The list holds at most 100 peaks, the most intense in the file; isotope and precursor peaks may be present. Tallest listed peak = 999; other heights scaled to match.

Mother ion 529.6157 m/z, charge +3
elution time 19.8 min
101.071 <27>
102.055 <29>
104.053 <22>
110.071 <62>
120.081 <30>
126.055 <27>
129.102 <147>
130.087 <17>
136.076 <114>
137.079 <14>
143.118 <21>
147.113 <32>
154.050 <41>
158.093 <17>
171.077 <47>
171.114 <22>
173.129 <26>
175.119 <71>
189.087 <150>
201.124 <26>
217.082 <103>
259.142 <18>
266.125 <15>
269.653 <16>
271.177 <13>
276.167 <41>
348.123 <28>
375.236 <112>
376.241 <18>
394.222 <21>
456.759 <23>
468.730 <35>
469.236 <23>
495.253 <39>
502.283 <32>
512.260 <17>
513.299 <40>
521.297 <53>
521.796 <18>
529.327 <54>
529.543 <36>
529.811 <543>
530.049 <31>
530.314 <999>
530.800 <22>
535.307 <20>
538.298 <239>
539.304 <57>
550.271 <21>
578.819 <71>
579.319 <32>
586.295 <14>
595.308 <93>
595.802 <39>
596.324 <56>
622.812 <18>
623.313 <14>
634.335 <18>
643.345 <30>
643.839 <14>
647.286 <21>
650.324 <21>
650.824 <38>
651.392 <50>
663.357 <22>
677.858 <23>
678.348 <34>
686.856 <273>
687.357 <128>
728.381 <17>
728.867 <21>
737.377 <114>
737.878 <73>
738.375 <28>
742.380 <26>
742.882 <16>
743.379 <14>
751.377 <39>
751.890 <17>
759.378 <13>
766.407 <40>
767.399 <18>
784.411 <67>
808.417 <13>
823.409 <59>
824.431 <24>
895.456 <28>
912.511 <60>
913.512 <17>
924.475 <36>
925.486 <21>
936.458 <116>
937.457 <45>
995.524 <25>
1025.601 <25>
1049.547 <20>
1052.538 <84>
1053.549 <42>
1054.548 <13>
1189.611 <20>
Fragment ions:
y1 175.119
y2 276.167
y3 375.236
y4 538.298
y4^2 269.653
y5 651.392
y6 766.407
y8 924.475
y9 995.524
y10 1052.538
y11 1189.611
y11^2 595.308
y14^2 737.377
b2 171.114
b5 535.307
b7 663.357
b10 936.458
b10^2 468.730
b11 1049.547
y1-17 158.093
y2-17 259.142
y11-18^2 586.295
y12-18^2 650.324
y12-17^2 650.824
y14-18^2 728.381
y14-17^2 728.867
a2 143.118
int(VT-28) 173.129
int(VT) 201.124
int(QH) 266.125
immonium Q 101.071
immonium H 110.071
immonium Y 136.076
immonium Y+i 137.079
y3+i 376.241
b10^2+i 469.236
y4+i 539.304
y14^2+i 737.878
y14^2+2i 738.375
y8+i 925.486
b10+i 937.457
y10+i 1053.549
y10+2i 1054.548
Peptide: IGVQHGATGDIYVTR
Probability correct: 0.99
Mods: none
Monoisotopic mass: 1585.8213 Da
From protein: Putative glutamine transport system permease protein GlnP (Amuc_1446, B2UKZ5)
Organism: Akkermansia muciniphila

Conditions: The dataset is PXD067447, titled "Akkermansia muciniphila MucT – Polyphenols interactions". This one is from Akkermansia muciniphila ATCC BAA-835. Sample conditions: strain: MucT (ATCC BAA-835); material: cells; medium: basal medium; treatment: vehicle control; time: 21 h. Enzyme: trypsin. Acquired on Orbitrap Exploris 480 with HCD.